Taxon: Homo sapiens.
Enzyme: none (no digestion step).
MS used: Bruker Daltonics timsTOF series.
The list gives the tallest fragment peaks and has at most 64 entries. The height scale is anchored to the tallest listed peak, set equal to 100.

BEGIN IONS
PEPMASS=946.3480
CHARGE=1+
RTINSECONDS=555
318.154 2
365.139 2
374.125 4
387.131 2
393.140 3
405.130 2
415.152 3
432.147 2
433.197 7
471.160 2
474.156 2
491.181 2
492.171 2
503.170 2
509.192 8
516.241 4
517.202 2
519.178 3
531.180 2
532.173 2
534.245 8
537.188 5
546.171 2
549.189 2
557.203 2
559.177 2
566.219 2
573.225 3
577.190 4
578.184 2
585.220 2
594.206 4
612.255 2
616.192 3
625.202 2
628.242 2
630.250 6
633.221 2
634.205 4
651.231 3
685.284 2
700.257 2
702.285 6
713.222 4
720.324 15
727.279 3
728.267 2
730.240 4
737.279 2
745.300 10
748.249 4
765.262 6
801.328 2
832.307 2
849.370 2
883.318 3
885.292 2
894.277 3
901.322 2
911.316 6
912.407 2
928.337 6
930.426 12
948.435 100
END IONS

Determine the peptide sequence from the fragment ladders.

Since the precursor at m/z 946.3480 has charge 1+, its neutral mass is 945.341 Da.

y-ion ladder, read starting at the C-terminus, from H2O plus a proton (19.018):
y(n) 573.225: +554.207 = an open gap
y(n) 630.250: +57.025 = G
y(n) 832.307: +202.057 = a gap that could be D + S
Last y -> MH+ (whole peptide): 114.04 = N

b ladder (N-terminus first), start = proton (1.007):
b(n) 374.125: +373.118 = an open gap
b(n) 537.188: +163.063 = Y
b(n) 594.206: +57.018 = G
b(n) 651.231: +57.025 = G
b(n) 765.262: +114.031 = N
From the final b ion to the full peptide (MH+, water subtracted): 163.08 = Y

So far the sequence reads N[202.057]GYGGNY, with masses in place of the unread parts.

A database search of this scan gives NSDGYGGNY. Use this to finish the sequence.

SD weighs 202.059, for the gap of 202.057.
The whole peptide comes to 945.346 Da, against 945.341 measured.

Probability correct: 99%
Peak labels: 509.19 a5; 765.26 b8; 928.34 precursor-18; 630.25 y6; 537.19 b5; 748.25 b8-17; 594.21 b6; 374.13 b4; 634.21 b7-17; 577.19 b6-17; 519.18 b5-18; 727.28 y7-18; 393.14 y4-17; 651.23 b7; 573.23 y5; 566.22 a6; 633.22 b7-18; 832.31 y8; 578.18 b6-17 iso1; 728.27 y7-17; 737.28 a8